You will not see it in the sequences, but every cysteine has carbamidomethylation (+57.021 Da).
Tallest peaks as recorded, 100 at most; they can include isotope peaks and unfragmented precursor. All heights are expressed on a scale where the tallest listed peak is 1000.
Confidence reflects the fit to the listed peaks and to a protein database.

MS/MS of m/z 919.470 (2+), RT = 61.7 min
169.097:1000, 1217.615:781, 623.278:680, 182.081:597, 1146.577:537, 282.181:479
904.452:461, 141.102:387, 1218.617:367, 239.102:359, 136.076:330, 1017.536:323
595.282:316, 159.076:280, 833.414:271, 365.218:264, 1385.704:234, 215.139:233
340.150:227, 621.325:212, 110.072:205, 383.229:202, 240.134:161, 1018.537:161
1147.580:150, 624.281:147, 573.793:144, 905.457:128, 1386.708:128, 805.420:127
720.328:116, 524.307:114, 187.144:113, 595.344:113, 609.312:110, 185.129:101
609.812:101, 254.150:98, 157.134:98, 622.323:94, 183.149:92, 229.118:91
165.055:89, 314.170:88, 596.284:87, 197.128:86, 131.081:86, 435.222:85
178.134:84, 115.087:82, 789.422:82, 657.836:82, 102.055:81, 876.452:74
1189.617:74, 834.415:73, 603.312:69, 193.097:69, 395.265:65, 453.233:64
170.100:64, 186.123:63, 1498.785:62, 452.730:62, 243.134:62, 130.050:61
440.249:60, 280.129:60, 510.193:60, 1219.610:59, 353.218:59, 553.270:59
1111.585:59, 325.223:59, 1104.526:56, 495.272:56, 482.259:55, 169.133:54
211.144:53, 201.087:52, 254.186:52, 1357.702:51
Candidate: LDAEGHPIAIEAPALTGY
Posterior probability: 99%
Chemical formula: C83H128N20O27
Calculated monoisotopic mass: 1836.9258 Da
Cleavages seen: 13 of 17
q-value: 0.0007
Peptide ends: one end was not made by the enzyme
Order not fixed by the main ion series: L1-D2, A3-H6
Peaks accounted for: {"169.097": "int AP", "1217.615": "b12", "623.278": "b6", "182.081": "y1", "1146.577": "b11", "282.181": "int PIA", "904.452": "b9", "141.102": "int AP-CO", "1218.617": "b12 iso1", "239.102": "y2", "136.076": "imm. Y", "1017.536": "b10", "595.282": "a6", "159.076": "int TG", "833.414": "b8", "1385.704": "b14", "215.139": "int LT", "340.150": "y3", "621.325": "y6", "110.072": "imm. H", "383.229": "int PALT", "240.134": "int APA", "1018.537": "b10 iso1", "1147.580": "b11 iso1", "624.281": "b6 iso1", "573.793": "b11 2+", "905.457": "b9 iso1", "1386.708": "b14 iso1", "805.420": "y16 2+", "720.328": "b7", "524.307": "int PIAIE", "187.144": "int LT-CO", "595.344": "int PIAIEA", "609.312": "b12 2+", "185.129": "int IA", "609.812": "b12 2+ iso1", "157.134": "int IA-CO", "622.323": "y6 iso1", "183.149": "int PI-CO", "229.118": "b2", "314.170": "int AIE", "596.284": "a6 iso1", "197.128": "int LT-H2O", "131.081": "int TG-CO", "435.222": "y4-H2O", "657.836": "b13 2+", "102.055": "imm. E", "876.452": "a9", "1189.617": "a12", "834.415": "b8 iso1", "603.312": "y6-H2O", "395.265": "int PIAI", "453.233": "y4", "170.100": "int AP iso1", "1498.785": "b15", "452.730": "b9 2+", "243.134": "int IE", "440.249": "int PALTG", "1219.610": "b12 iso2", "353.218": "int APAL", "211.144": "int PI", "201.087": "int AE", "1357.702": "a14"}

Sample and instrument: The analysed material came from Synechococcus elongatus PCC 7942 = FACHB-805. The sample: strain: PCC 7942; material: isolated thylakoid membranes; genotype: wild type; medium: BG11; treatment: growth light (40 µmol photons m-2 s-1); time: 14 days. Digested with trypsin. The mass spectrometer was Q Exactive.